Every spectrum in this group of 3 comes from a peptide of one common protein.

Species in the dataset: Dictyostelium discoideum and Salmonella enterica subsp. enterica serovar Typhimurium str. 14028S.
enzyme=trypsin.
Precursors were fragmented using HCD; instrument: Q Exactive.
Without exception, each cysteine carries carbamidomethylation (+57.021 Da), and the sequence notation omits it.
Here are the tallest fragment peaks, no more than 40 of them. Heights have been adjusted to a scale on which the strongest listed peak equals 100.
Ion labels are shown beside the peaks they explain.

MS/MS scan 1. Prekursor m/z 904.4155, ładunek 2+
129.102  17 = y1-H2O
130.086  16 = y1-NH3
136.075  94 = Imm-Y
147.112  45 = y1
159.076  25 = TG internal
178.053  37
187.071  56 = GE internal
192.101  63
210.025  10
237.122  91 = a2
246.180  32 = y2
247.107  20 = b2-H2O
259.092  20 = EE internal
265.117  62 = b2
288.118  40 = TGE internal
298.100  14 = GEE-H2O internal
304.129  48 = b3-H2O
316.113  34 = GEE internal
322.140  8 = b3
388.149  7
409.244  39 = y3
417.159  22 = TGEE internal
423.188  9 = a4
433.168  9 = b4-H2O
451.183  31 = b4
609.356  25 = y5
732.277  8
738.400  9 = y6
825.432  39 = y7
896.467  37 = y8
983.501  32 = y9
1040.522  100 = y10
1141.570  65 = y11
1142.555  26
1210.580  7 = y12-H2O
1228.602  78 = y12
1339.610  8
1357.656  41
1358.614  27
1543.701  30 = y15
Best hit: YTGEESTGSASESLYVK 0.99

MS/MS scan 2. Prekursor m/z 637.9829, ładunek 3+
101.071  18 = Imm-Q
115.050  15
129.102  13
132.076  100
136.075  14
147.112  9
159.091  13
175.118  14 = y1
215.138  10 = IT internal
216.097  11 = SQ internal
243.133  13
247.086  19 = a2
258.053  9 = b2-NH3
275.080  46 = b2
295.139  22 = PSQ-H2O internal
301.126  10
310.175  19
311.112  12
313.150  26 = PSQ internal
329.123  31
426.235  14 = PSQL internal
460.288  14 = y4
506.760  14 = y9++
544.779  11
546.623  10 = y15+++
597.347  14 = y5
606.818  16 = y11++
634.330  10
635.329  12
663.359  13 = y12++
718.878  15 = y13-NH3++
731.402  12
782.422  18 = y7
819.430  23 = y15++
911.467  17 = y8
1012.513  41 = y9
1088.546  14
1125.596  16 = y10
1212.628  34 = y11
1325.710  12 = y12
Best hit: NCPSQLSITENAHTLAR 0.99

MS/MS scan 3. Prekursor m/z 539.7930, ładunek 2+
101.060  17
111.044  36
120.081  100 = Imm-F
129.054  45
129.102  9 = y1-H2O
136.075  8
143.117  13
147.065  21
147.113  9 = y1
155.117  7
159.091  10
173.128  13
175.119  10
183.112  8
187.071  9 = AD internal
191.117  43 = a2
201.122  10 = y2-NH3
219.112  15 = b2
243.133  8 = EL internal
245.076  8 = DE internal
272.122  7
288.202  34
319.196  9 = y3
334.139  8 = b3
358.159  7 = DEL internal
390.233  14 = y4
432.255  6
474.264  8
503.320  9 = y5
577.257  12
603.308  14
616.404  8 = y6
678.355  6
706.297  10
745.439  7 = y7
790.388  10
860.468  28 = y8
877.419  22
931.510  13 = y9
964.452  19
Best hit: FADELIATAK 0.99

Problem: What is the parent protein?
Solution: Fructose-bisphosphate aldolase (fba, Q86A67, Dictyostelium discoideum).

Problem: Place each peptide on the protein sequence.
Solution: FADELIATAK (5-14), NCPSQLSITENAHTLAR (152-168), YTGEESTGSASESLYVK (337-353).

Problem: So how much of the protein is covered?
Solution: A total of 44 of 357 residues (12%).